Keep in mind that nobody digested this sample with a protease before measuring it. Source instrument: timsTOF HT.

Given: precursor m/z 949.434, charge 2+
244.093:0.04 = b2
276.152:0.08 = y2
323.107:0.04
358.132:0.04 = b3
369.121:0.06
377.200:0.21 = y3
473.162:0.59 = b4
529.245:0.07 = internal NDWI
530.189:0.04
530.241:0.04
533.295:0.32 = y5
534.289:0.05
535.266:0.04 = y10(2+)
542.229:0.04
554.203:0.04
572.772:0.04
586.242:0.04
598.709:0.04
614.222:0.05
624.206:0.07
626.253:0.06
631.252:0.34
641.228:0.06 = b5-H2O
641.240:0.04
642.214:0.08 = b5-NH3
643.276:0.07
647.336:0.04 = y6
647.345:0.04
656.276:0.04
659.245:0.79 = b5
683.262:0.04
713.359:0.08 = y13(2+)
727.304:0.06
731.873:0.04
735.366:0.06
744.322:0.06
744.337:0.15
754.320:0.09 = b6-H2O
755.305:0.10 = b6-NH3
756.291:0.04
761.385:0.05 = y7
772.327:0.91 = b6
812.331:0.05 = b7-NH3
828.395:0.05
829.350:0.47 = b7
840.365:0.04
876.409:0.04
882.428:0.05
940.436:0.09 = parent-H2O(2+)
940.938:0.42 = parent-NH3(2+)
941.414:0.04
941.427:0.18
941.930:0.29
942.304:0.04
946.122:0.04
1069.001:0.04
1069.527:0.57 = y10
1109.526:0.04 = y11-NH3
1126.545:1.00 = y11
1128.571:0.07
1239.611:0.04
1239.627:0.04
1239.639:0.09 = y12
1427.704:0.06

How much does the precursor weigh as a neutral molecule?
Multiplying (m/z − 1.00728) by 2 gives a neutral mass of 1896.853 Da.

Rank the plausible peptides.
DQNDWIGPPNNNGVTKE, 99%

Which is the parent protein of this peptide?
Pancreatic alpha-amylase 2a5 (Amy2a5, P00688), residues 365 to 381; the same sequence is also encoded elsewhere (other genes: 3).